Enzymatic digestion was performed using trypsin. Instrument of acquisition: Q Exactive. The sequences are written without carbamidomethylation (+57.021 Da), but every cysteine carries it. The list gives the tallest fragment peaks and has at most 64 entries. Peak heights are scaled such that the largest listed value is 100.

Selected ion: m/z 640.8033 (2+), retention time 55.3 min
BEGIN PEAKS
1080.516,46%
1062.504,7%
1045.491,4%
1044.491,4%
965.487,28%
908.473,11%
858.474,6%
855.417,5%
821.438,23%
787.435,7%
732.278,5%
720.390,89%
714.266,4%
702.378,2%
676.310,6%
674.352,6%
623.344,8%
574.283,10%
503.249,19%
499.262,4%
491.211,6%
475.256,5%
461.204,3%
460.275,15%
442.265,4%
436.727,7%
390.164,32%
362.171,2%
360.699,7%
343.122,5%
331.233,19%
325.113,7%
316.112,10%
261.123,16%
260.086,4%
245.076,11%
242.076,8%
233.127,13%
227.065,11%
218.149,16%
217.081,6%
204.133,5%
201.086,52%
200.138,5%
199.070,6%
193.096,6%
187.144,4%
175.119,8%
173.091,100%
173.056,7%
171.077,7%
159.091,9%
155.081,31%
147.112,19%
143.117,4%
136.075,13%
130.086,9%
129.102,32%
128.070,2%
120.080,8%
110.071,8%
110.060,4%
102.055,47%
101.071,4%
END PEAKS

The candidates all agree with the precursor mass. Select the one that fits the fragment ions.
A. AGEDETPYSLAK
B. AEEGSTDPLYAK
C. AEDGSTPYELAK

C, peptide AEDGSTPYELAK.

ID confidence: 0.99
Marked peaks: y1 147.112 | y2 218.149 | y3 331.233 | y4 460.275 | y5 623.344 | y6 720.390 | y6++ 360.699 | y7 821.438 | y8 908.473 | y9 965.487 | y10 1080.516 | b2 201.086 | b3 316.112 | y1-H2O 129.102 | y1-NH3 130.086 | y2-H2O 200.138 | y4-H2O 442.265 | y6-H2O 702.378 | y10-H2O 1062.504 | a2 173.091 | int. DG 173.056 | int. ED-CO 217.081 | int. ED-H2O 227.065 | int. PY-CO 233.127 | int. DGS-H2O 242.076 | int. ED 245.076 | int. DGS 260.086 | int. PY 261.123 | int. TPY 362.171 | int. PYE 390.164 | int. TPYE 491.211 | int. PYEL 503.249 | int. PYELA 574.283 | Imm-E 102.055 | Imm-Y 136.075